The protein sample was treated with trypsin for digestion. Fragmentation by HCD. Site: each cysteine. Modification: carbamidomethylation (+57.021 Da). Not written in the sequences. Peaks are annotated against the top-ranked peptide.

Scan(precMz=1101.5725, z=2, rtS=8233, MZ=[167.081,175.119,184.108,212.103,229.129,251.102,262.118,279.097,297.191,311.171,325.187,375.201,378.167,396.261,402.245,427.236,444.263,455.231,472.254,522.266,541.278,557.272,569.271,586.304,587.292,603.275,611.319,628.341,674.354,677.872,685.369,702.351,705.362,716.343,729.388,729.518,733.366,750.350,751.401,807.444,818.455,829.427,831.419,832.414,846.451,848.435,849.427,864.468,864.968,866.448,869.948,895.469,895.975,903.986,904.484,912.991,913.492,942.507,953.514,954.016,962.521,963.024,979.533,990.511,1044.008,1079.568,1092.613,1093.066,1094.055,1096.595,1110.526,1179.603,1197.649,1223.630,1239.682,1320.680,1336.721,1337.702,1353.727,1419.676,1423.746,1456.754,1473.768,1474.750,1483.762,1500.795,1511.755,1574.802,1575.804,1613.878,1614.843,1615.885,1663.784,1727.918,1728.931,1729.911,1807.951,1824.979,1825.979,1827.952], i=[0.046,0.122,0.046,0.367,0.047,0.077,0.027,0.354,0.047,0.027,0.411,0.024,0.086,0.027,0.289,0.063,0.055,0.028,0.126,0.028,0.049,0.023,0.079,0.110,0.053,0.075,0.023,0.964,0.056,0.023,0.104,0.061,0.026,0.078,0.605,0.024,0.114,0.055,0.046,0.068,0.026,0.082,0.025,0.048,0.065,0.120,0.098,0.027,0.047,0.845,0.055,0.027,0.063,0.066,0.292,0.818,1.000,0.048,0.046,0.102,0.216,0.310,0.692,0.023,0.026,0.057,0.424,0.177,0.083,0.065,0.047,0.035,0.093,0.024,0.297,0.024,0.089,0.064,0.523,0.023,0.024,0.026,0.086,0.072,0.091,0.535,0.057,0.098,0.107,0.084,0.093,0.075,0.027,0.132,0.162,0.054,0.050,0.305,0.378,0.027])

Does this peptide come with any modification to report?
No modification to report.

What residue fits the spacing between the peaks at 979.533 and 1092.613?
For a gap of 113.080, the match is leucine or isoleucine (L/I), with residue mass 113.084.

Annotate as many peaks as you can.
175.12	y(1)
402.25	y(4)
628.34	y(6)
729.39	y(7)
866.45	y(8)
979.53	y(9)
1092.61	y(10)
1239.68	y(11)
1353.73	y(12)
1500.80	y(13)
1613.88	y(14)
807.44	y(14)++
1727.92	y(15)
864.47	y(15)++
1824.98	y(16)
912.99	y(16)++
962.52	y(17)++
279.10	b(2)
378.17	b(3)
702.35	b(6)
1110.53	b(9)
1574.80	b(13)
611.32	y(6)-NH3
848.44	y(8)-H2O
1483.76	y(13)-NH3
1807.95	y(16)-NH3
903.99	y(16)-H2O++
904.48	y(16)-NH3++
953.51	y(17)-H2O++
954.02	y(17)-NH3++
251.10	a(2)
674.35	a(6)
1093.07	precursor-NH3++
184.11	int. PN-CO
212.10	int. PN
262.12	int. FN
311.17	int. VPN
325.19	int. PNL
375.20	int. NLF
472.25	int. PNLF
733.37	int. PNLFNF
864.97	y(15)++ 13C
913.49	y(16)++ 13C
963.02	y(17)++ 13C
1575.80	b(13) 13C
1728.93	y(15) 13C
1825.98	y(16) 13C

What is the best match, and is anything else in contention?
YDVPNLFNFLLHTPEGGLR (prob. 99%)